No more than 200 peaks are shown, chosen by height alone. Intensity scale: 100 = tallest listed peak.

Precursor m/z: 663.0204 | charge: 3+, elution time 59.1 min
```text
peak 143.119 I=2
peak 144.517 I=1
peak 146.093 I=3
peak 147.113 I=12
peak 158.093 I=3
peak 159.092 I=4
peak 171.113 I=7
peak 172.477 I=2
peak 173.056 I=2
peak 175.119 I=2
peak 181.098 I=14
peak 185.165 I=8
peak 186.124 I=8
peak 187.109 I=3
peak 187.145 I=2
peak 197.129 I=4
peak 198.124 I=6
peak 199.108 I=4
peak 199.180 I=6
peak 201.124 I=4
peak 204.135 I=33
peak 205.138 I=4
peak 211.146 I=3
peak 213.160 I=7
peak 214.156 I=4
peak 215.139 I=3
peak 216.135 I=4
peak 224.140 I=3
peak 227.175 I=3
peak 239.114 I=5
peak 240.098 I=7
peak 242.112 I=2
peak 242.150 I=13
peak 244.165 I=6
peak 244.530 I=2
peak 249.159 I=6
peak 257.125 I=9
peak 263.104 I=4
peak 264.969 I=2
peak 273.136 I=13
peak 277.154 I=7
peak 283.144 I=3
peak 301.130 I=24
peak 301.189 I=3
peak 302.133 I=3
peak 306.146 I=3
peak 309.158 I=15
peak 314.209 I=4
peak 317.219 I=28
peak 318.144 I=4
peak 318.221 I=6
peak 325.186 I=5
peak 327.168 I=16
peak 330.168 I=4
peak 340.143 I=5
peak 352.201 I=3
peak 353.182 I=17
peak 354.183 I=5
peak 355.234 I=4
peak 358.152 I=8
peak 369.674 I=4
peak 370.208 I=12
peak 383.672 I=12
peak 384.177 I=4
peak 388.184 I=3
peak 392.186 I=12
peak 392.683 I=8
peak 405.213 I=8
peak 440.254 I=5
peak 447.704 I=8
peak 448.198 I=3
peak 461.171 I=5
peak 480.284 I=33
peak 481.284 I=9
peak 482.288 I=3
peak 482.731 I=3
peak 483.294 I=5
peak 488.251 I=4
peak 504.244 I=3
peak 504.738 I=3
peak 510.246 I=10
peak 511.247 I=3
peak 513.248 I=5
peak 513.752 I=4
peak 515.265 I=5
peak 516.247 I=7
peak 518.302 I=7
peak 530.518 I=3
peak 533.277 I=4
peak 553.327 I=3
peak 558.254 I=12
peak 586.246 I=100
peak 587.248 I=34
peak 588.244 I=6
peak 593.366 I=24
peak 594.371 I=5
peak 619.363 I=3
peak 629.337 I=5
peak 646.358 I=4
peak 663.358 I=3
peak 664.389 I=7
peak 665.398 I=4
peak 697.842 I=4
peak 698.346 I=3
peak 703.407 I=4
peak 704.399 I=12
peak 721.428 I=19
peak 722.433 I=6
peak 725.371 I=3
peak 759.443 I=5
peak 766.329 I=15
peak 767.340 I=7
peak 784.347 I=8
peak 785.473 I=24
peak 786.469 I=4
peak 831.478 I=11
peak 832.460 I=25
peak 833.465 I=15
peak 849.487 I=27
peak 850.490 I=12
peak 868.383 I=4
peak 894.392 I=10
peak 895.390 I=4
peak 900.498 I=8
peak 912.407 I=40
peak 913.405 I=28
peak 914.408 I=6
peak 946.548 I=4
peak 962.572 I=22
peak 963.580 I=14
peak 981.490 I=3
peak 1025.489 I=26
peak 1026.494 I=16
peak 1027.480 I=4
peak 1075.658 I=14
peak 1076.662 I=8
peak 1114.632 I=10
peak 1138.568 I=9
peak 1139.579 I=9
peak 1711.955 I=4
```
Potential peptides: {"HYGPMPTQLLQQLYLGK": "99%"}
Modifications: none | Chemical formula: C92H143N23O24S | Calculated mass: 1986.0397 Da | Error: -0.2 ppm | Matched intensity: 73% | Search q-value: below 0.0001 | Taxon: Gibberella zeae | Order taken from the database: H1-Y2, P4-M5, P6-T7
What each peak is: 586.246 = b5, 912.407 = b8, 587.248 = b5 13C, 204.135 = y2, 480.284 = y4, 317.219 = y3, 913.405 = b8 13C, 849.487 = y7, 1025.489 = b9, 832.460 = y7-NH3, 593.366 = y5, 301.130 = b2, 962.572 = y8, 721.428 = y6, 1026.494 = b9 13C, 327.168 = internal-PTQ, 766.329 = b7-H2O, 309.158 = internal-PTQ-H2O, 833.465 = y7-NH3 13C, 963.580 = y8 13C, 181.098 = internal-PT-H2O, 1075.658 = y9, 242.150 = internal-QL, 273.136 = a2, 704.399 = y6-NH3, 383.672 = b7-H2O++, 850.490 = y7 13C, 558.254 = a5, 370.208 = internal-LQQ, 147.113 = y1, 894.392 = b8-H2O, 1139.579 = b10 13C, 257.125 = internal-QQ, 1138.568 = b10, 481.284 = y4 13C, 358.152 = b3, 405.213 = internal-QLY, 1076.662 = y9 13C, 186.124 = y2-H2O, 784.347 = b7, 447.704 = b8-H2O++, 277.154 = internal-LY, 171.113 = internal-LG, 767.340 = b7-H2O 13C, 518.302 = internal-QLYL, 249.159 = internal-LY-CO, 914.408 = b8 13C2, 722.433 = y6 13C, 199.180 = internal-LL-CO, 318.221 = y3 13C, 483.294 = internal-QLLQ, 594.371 = y5 13C, 340.143 = b3-H2O, 440.254 = internal-PTQL, 513.248 = b9++, 895.390 = b8-H2O 13C, 199.108 = internal-PT, 384.177 = b7-H2O++ 13C, 513.752 = b9++ 13C, 355.234 = internal-QLL, 205.138 = y2 13C, 214.156 = internal-QL-CO, 533.277 = internal-QQLY, 318.144 = internal-YGP, 504.244 = b9-H2O++, 227.175 = internal-LL, 504.738 = b9-NH3++, 187.109 = y2-NH3, 448.198 = b8-NH3++, 302.133 = b2 13C, 482.288 = y4 13C2, 143.119 = internal-LG-CO

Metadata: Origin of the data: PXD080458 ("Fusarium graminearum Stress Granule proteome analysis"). This one is from Fusarium graminearum. Sample details: extract: stress granule-enriched fraction. Enzymatic digestion was performed using trypsin. The experiment used Q Exactive as its mass spectrometer.